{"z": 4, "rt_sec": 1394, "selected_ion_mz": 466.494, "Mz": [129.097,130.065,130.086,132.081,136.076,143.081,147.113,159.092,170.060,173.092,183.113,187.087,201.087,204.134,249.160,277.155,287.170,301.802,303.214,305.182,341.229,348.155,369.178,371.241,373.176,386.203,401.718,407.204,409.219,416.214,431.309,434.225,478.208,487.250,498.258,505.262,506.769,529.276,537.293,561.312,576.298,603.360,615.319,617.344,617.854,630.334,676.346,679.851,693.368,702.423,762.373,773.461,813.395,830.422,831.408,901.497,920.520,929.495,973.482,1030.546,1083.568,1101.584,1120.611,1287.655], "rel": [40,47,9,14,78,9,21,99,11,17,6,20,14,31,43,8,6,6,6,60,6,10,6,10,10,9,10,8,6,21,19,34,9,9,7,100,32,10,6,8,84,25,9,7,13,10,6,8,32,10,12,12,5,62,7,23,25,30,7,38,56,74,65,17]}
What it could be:
  KAADVAHHVTAWAAETGK, confident
Modified residues: none
Chemical formula: C82H127N25O25
Cleavages seen: 12 of 17
From protein: PH domain-containing protein (SMACR_00211, A0A8S9A1B3)
Protein positions: 123-140
Precursor neutral mass: 1861.947 Da
Specificity: one end was not made by the enzyme
Explained peaks:
130.086  y1-NH3
143.081  internal-AA
147.113  y1
159.092  imm. W
173.092  internal-TA
183.113  b2-NH3
201.087  internal-AE
204.134  y2
287.170  y3-H2O
305.182  y3
369.178  b4-NH3
373.176  y7-NH3++
386.203  b4
407.204  b8-NH3++
409.219  internal-HVTA
416.214  y4-H2O
434.225  y4
487.250  y5-H2O
505.262  y5
506.769  b10-H2O++
576.298  y6
676.346  b7-NH3
679.851  b13++
693.368  b7
762.373  y7
813.395  b8-NH3
830.422  b8
901.497  a9
929.495  b9
1030.546  b10
1083.568  b11-H2O
1101.584  b11
1287.655  b12

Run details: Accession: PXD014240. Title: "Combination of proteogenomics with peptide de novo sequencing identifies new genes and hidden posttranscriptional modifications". The sample analysed here came from Sordaria macrospora. Sample conditions: strain: R19027 (wild type); genotype: wild type; genome: PRJNA391581; material: mycelium; time: 7 days; medium: BMM liquid medium; method: trypsin digestion, pH 8. Peptides were generated by digestion with trypsin.